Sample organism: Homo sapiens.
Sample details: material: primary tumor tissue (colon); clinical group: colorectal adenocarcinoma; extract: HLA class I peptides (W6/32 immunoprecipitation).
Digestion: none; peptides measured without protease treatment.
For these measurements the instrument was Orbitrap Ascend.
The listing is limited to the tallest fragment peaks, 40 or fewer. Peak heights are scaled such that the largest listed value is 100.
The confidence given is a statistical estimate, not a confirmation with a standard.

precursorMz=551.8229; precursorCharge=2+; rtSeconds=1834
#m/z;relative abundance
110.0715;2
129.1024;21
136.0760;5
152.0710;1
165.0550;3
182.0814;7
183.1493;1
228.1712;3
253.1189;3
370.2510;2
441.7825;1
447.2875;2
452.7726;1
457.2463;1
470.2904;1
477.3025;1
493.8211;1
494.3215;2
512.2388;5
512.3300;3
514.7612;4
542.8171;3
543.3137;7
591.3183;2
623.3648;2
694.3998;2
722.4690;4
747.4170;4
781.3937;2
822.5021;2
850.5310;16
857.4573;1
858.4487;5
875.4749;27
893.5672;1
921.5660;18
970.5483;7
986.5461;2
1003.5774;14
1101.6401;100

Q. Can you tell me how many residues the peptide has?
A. Residues: 9.

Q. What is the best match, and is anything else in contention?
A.
1. VKQRPLQAY	high

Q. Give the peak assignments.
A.
- 875.47: y7
- 921.57: b8
- 850.53: b7
- 1003.58: y8
- 182.08: y1
- 543.31: p-NH3²⁺
- 136.08: Y immonium
- 858.45: y7-NH3
- 722.47: b6
- 747.42: y6
- 542.82: p-H2O²⁺
- 512.33: b4
- 253.12: y2
- 228.17: b2
- 591.32: y5
- 986.55: y8-NH3
- 494.32: b4-H2O
- 893.57: a8
- 452.77: b8-NH3²⁺

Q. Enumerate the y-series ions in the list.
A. y1, y2, y5, y6, y7 and y8.